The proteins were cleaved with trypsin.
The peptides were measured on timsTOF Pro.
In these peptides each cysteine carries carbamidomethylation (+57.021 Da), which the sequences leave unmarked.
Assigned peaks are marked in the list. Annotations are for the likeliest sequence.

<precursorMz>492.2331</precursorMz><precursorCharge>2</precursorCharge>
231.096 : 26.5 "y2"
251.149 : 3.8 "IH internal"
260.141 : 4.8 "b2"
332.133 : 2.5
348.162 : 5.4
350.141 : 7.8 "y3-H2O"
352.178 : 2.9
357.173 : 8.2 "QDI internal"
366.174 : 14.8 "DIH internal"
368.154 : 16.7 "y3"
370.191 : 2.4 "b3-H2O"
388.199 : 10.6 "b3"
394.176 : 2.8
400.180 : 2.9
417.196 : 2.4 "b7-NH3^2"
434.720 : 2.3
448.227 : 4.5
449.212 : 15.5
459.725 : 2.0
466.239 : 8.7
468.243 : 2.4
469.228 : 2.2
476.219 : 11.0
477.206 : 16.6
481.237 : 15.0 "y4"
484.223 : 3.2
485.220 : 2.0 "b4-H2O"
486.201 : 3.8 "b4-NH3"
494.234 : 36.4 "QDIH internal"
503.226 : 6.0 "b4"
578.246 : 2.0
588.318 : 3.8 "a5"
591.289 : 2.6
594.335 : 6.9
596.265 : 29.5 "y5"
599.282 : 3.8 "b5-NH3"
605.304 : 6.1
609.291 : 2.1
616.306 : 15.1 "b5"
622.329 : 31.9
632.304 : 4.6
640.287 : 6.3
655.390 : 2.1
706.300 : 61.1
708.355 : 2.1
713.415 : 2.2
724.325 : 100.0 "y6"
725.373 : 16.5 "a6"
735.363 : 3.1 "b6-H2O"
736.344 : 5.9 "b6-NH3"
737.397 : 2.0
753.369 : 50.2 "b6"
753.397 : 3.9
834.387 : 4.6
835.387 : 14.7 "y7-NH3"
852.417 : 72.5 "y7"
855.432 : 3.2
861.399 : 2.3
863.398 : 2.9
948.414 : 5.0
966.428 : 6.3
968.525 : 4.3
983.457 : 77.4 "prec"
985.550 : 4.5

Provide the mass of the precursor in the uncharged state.
That works out to 982.452 Da: (m/z − 1.00728) × 2.

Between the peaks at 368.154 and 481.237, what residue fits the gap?
The distance between the peaks is 113.083, which fits the residue mass of leucine or isoleucine (L/I), 113.084.

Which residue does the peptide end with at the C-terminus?
Aspartate (D)

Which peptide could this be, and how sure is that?
MKQDIHPD, very strong, 99%

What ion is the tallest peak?
m/z 724.325 represents y6, namely the last 6 residues (QDIHPD), charge 1+.

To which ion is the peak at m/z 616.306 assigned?
At m/z 616.306 the ion is b5, which denotes the first 5 residues (MKQDI), charge 1+.

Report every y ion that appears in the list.
y2, y3, y4, y5, y6 and y7.

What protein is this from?
Large ribosomal subunit protein bL31 (rpmE, B8H4M5), residues 1 to 8.